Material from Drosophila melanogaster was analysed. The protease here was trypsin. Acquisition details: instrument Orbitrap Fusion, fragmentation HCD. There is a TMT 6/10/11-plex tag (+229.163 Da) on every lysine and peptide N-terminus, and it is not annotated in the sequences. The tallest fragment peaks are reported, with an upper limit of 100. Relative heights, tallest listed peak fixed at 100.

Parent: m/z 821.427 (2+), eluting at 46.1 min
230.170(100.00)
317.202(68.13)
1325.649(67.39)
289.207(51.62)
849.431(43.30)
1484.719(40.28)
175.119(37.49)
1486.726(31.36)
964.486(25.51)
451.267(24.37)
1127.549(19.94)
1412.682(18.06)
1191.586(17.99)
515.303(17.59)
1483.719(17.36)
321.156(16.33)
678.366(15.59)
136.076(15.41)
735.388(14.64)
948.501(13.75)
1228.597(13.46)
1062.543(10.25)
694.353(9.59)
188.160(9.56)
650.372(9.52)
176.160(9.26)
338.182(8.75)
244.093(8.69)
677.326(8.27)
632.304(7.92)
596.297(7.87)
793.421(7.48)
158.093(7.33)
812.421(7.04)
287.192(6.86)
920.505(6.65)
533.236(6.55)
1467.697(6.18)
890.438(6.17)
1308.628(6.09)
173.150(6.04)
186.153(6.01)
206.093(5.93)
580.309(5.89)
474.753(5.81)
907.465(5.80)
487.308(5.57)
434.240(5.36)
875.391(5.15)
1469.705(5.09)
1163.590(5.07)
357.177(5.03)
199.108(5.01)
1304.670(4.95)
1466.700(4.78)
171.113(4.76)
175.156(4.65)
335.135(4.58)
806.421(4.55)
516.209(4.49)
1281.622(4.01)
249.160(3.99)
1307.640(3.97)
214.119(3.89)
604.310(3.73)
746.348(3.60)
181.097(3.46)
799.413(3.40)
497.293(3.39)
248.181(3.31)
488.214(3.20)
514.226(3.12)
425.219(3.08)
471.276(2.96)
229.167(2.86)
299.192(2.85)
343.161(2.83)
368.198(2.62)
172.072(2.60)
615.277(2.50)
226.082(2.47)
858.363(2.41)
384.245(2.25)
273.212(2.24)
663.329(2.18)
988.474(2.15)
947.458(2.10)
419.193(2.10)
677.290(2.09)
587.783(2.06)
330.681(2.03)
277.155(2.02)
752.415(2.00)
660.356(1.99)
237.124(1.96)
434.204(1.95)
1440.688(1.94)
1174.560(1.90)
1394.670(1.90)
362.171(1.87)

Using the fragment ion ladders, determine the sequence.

Precursor record: m/z 821.427 | charge 2+ | neutral mass 1640.839 Da.

y series, reading in from the C-terminus, initial value water plus a proton (19.018):
y1 175.119: +156.101 = R
y2 338.182: +163.063 = Y
y3 451.267: +113.085 = L/I
y4 580.309: +129.042 = E
y5 694.353: +114.044 = N
y6 793.421: +99.068 = V
y7 907.465: +114.044 = N
y8 964.486: +57.021 = G
y9 1127.549: +163.063 = Y
y10 1228.597: +101.048 = T
y11 1325.649: +97.052 = P
Interval from the last y ion to the full peptide (MH+): 316.20 = S with the terminal +229.16

Stepping through the b ions from the N-terminus, beginning from a proton (1.007):
b1 317.202: +316.195 = S with the terminal +229.16
b3 515.303: +198.101 = perhaps P + T (order unknown)
b4 678.366: +163.063 = Y
b5 735.388: +57.022 = G
b6 849.431: +114.043 = N
b7 948.501: +99.070 = V
b8 1062.543: +114.042 = N
b9 1191.586: +129.043 = E
b10 1304.670: +113.084 = L/I
Last b -> MH+ - H2O (whole peptide): 319.17 = perhaps R + Y (order unknown)

The matched peptide is SPTYGNVNELYR, calculated mass 1640.836 Da. Telling L from I takes more than these masses.

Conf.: 99%
Peak annotations:
136.076 imm(Y)
158.093 y1-NH3
171.113 int PT-CO
172.072 int GN
175.119 y1
181.097 int PT-H2O
199.108 int PT
214.119 int NV
226.082 int NE-H2O
230.170 whole tag
244.093 int NE
249.160 int LY-CO
277.155 int LY
289.207 a1
317.202 b1
321.156 y2-NH3
335.135 int YGN
338.182 y2
343.161 int VNE
357.177 int NEL
362.171 int PTY
419.193 int PTYG
434.204 int YGNV
434.240 y3-NH3
451.267 y3
487.308 a3
497.293 b3-H2O
515.303 b3
533.236 int PTYGN
580.309 y4
632.304 int PTYGNV
650.372 a4
660.356 b4-H2O
663.329 y11^2
677.326 y5-NH3
678.366 b4
694.353 y5
735.388 b5
793.421 y6
812.421 prec-H2O^2
849.431 b6
890.438 y7-NH3
907.465 y7
920.505 a7
947.458 y8-NH3
948.501 b7
964.486 y8
1062.543 b8
1127.549 y9
1163.590 a9
1174.560 b9-NH3
1191.586 b9
1228.597 y10
1304.670 b10
1307.640 y11-H2O
1308.628 y11-NH3
1325.649 y11